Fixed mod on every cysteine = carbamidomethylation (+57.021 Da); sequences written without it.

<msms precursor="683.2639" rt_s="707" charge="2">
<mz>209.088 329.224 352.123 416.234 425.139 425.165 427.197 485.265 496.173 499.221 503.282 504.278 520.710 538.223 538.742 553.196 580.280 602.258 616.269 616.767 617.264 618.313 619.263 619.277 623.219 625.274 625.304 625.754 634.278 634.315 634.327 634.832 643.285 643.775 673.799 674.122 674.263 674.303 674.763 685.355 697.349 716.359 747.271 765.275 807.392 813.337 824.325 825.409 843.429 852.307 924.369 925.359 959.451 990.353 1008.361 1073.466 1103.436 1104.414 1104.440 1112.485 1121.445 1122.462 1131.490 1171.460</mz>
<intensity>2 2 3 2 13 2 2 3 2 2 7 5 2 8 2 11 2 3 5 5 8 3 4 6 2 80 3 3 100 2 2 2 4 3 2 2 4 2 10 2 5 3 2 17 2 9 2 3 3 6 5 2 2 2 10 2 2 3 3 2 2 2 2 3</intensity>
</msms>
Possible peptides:
1. HGDDQPDSSS[Phospho]LK (0.60)
2. HGDDQPDSS[Phospho]SLK (0.35)
Same sequence; the site is what is uncertain.
Fragment assignments, assuming the first: 634.278 [p-H3PO4^2], 765.275 [b7], 425.139 [b4], 553.196 [b5], 1008.361 [b10-H3PO4], 813.337 [y7], 503.282 [y5-H3PO4], 852.307 [b8], 924.369 [y8-NH3], 674.263 [p-H2O^2], 747.271 [b7-H2O], 427.197 [y3], 1073.466 [y10-H3PO4], 1121.445 [b11-H3PO4]

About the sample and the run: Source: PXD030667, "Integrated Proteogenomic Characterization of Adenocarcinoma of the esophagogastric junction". Species sampled: Homo sapiens. Proteins were cut into peptides with trypsin. The peptides were measured on autoflex.